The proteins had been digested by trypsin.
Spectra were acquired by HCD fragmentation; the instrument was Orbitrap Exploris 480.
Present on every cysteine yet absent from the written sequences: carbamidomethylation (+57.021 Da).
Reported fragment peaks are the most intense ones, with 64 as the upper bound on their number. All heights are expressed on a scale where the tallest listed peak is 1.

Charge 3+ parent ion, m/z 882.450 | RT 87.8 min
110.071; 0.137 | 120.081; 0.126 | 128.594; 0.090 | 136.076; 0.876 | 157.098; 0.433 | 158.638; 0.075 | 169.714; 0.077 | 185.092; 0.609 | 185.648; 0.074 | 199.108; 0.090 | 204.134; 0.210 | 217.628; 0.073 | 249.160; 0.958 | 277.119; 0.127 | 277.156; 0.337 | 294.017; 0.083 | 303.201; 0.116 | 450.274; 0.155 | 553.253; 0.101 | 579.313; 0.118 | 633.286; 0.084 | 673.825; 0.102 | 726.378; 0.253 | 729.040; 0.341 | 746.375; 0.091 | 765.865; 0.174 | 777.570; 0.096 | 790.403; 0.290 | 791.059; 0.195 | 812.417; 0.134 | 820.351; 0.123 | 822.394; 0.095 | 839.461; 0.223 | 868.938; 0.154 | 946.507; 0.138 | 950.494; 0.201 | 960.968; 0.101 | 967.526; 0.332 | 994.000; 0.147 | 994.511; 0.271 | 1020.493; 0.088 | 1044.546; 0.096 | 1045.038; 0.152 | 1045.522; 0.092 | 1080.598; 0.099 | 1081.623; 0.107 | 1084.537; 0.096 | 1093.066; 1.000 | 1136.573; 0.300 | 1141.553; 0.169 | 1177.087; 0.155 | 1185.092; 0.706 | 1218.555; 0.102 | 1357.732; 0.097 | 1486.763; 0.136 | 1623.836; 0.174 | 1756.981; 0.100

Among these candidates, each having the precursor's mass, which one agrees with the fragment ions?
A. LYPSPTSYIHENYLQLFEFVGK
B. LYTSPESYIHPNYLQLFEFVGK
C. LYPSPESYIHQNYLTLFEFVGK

The answer is A.

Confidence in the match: 99%
Fragment assignments: 204.13 y2, 303.20 y3, 450.27 y4, 579.31 y5, 726.38 y6, 839.46 y7, 967.53 y8, 1080.60 y9, 1357.73 y11, 1486.76 y12, 1623.84 y13, 812.42 y13 2+, 868.94 y14 2+, 950.49 y15 2+, 994.00 y16 2+, 1044.55 y17 2+, 1093.07 y18 2+, 1136.57 y19 2+, 1185.09 y20 2+, 790.40 y20 3+, 277.16 b2, 746.38 b7, 1084.54 y18-NH3 2+, 1141.55 b10-H2O, 249.16 a2, 157.10 internal VG, 185.09 internal PS, 199.11 internal PT, 277.12 internal FE, 633.29 internal PSPTSY, 110.07 H immonium, 120.08 F immonium, 136.08 Y immonium, 1045.04 y17 2+ isotope